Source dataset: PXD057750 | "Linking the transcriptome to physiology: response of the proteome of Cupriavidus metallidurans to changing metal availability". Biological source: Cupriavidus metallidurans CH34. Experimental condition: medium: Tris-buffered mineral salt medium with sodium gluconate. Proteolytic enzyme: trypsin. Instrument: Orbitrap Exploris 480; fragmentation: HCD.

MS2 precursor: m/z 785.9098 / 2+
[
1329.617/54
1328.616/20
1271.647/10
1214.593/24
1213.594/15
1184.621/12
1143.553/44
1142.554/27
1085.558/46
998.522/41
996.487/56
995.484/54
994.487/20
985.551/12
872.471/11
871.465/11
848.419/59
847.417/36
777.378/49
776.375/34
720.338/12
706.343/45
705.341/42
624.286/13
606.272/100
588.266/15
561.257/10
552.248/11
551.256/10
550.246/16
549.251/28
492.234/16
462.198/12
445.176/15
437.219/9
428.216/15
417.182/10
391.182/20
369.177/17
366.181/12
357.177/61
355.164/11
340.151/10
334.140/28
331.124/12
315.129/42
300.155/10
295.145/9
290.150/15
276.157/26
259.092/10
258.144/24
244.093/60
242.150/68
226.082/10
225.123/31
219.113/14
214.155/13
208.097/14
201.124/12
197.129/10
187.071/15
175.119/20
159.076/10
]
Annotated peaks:
159.08 a2
175.12 y1
187.07 b2
290.15 y2
300.16 b3
369.18 b4-H2O
561.26 y5
998.52 y9
1085.56 y10
1184.62 y11
1271.65 y12
Putative peptide: ADLSVSPVQLAEADR, firm
Modifications: none | Explained intensity: 13% | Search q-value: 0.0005 | Source protein: LysM domain-containing protein (Rmet_3566, Q1LHD8) | Cleavage: one end was not made by the enzyme